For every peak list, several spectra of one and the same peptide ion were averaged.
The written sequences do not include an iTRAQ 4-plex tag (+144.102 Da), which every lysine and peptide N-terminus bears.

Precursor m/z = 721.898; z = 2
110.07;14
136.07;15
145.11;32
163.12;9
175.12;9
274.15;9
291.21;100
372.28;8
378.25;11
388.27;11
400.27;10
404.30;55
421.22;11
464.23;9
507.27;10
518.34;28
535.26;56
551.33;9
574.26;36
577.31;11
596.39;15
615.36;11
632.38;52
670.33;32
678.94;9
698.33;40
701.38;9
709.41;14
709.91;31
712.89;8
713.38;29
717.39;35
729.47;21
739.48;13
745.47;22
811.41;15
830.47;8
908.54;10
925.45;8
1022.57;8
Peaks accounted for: 291.21 [y1 +K]; 404.30 [y2 +L]; 518.34 [y3 +N]; 632.38 [y4 +N]; 745.47 [y5 +I]; 908.54 [y6 +Y]; 1022.57 [y7 +N]; 274.15 [b1 +E]; 421.22 [b2 +F]; 535.26 [b3 +N]; 698.33 [b4 +Y]; 811.41 [b5 +I]; 925.45 [b6 +N]; 615.36 [y4-NH3]; 507.27 [a3]; 670.33 [a4]; 712.89 [p-H2O++]; 713.38 [p-NH3++]; 136.07 [Y immonium]; 145.11 [intact tag]
Call: EFNYINNLK
How sure: 99%
PTMs: only the fixed ones; Matched intensity: 65%; Backbone bonds with an ion: 8 of 8

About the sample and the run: The biological material was derived from Plasmodium falciparum. The data were collected using HCD fragmentation.